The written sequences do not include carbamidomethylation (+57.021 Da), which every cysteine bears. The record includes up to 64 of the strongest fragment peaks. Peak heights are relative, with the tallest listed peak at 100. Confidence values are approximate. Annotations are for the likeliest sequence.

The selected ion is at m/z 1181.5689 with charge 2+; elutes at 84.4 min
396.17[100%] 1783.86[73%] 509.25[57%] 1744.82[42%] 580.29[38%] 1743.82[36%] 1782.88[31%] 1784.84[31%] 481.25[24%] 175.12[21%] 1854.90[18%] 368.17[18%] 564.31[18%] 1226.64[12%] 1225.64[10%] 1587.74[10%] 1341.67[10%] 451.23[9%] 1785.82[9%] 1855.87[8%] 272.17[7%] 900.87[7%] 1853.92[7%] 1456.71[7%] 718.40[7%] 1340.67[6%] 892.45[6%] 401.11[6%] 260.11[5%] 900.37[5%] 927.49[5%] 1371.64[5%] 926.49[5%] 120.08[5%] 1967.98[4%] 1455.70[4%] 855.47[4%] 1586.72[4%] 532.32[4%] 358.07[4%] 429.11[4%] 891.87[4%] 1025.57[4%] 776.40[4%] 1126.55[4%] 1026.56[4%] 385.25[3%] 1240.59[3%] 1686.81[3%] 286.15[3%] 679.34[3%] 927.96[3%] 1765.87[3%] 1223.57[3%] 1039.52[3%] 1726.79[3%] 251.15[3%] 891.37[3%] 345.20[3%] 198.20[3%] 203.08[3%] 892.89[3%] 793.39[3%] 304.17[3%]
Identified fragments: 175.12 y1; 272.17 y2; 385.25 y3; 532.32 y4; 718.40 y5; 855.47 y6; 926.49 y7; 1025.57 y8; 1225.64 y10; 1340.67 y11; 1455.70 y12; 1586.72 y13; 1782.88 y15; 396.17 b3; 509.25 b4; 580.29 b5; 776.40 b7; 368.17 a3; 481.25 a4; 251.15 internal HL; 120.08 immonium F; 927.49 y7 isotope; 1226.64 y10 isotope; 1341.67 y11 isotope; 1456.71 y12 isotope
Best hit: (pyro)-QFHLAPVMDDAEVAHWFLPR
Certainty: 99%
Theoretical neutral mass: 2361.1365 Da | Error: -5.6 ppm | Share of listed intensity explained: 52% | Source protein: Glycylpeptide N-tetradecanoyltransferase 2 (Nmt2, O70311) | Location: 392-411 | Organism: Mus musculus | Observed mass: 2361.123 Da | Order not shown by the fragments: Q1-H3, P6-V7, A11-E12

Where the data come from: Material from Mus musculus was analysed. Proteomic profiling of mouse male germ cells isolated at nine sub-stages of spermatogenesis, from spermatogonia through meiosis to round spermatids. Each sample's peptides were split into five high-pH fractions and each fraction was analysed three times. Sample details: material: male germ cells; fraction: fraction 4. Digestion of the proteins employed trypsin. For these measurements the instrument was Q Exactive HF and fragmentation was done by HCD.